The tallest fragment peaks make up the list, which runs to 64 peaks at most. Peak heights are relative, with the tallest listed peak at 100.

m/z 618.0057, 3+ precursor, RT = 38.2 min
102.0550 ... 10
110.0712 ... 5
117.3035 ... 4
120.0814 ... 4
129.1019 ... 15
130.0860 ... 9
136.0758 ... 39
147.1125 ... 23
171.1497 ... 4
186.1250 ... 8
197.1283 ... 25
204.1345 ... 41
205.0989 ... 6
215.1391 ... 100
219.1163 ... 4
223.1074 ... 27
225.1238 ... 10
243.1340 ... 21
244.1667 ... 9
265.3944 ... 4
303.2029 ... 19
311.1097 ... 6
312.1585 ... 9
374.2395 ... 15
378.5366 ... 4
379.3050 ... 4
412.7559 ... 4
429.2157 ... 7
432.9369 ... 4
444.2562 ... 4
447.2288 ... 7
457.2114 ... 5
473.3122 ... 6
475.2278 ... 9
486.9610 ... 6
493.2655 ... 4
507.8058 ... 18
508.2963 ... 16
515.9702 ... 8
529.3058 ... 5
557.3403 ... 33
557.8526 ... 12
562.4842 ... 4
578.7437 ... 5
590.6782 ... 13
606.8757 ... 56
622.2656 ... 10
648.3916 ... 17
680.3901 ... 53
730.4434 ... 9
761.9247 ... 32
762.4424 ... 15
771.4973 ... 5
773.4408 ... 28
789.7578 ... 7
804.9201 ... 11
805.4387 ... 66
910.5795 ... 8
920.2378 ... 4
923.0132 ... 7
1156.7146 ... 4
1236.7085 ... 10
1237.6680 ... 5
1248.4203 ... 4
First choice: ELSYM[+15.9949]VVSRGQLVAVGK
Probability correct: 0.99
Other candidates: none close
Mods: oxidation on M5; Calculated mass: 1850.9924 Da; Error: +1.5 ppm; Matched intensity: 66%; Backbone bonds with an ion: 11 of 16; Source protein: CD109 antigen (CD109, Q6YHK3); Stretches of unproven order: E1-L2, S8-L12
Annotated peaks: a1 102.0550 | y1-H2O 129.1019 | y1-NH3 130.0860 | immonium Y 136.0758 | y1 147.1125 | y2-H2O 186.1250 | y2 204.1345 | a2 215.1391 | b2-H2O 225.1238 | b2 243.1340 | y3 303.2029 | b3-H2O 312.1585 | y4 374.2395 | y5 473.3122 | y10^2 507.8058 | y11^2 557.3403 | y12^2 606.8757 | y13-CH4SO^2 648.3916 | y13^2 680.3901 | y14^2 761.9247 | y15-CH4SO^2 773.4408 | y15^2 805.4387

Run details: The biological material was derived from Homo sapiens. The protease used was trypsin. The data were collected using HCD fragmentation.